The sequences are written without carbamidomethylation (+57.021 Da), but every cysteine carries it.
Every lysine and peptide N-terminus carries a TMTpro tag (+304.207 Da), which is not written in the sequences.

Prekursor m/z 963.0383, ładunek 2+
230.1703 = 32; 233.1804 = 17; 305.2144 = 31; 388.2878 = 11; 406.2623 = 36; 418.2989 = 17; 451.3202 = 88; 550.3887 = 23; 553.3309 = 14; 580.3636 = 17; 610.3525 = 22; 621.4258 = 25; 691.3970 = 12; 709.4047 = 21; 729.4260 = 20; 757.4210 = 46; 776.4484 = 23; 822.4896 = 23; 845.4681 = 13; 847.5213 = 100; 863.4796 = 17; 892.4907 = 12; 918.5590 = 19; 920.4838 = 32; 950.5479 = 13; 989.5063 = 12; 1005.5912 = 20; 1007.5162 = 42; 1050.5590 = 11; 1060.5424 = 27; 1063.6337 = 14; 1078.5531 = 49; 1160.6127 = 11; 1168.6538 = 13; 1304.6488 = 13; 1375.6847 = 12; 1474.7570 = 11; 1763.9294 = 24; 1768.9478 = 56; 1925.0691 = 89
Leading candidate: TFGFYSAPEAVK
Confidence: 99%
Next best: n/a
Theoretical neutral mass: 1924.0591 Da
Matched intensity: 71%
Cleavages seen: 10 of 11
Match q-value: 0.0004
Neutral mass: 1924.062 Da
Order not shown by the fragments: P8-E9
Fragment assignments:
y1	451.3202
y2	550.3887
y3	621.4258
y5	847.5213
y6	918.5590
y7	1005.5912
y8	1168.6538
b1	406.2623
b2	553.3309
b3	610.3525
b4	757.4210
b5	920.4838
b6	1007.5162
b7	1078.5531
b9	1304.6488
b10	1375.6847
b11	1474.7570
b6-H2O	989.5063
b7-H2O	1060.5424
a4	729.4260
a5	892.4907
a7	1050.5590
precursor	1925.0691
intact tag	305.2144

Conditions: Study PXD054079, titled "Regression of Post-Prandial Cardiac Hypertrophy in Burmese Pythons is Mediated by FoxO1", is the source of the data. Species sampled: Python bivittatus. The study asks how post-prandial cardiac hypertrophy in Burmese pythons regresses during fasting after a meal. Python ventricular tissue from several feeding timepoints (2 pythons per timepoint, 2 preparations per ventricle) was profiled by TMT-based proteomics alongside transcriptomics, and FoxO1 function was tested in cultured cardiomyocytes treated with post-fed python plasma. The sample: material: heart ventricle tissue; mixed: pooled feeding timepoints (TMT multiplex). Proteins were subjected to digestion with trypsin. The experiment used Q Exactive HF-X as its mass spectrometer. Fragments with a clear isotope pattern were recalculated as singly charged ions.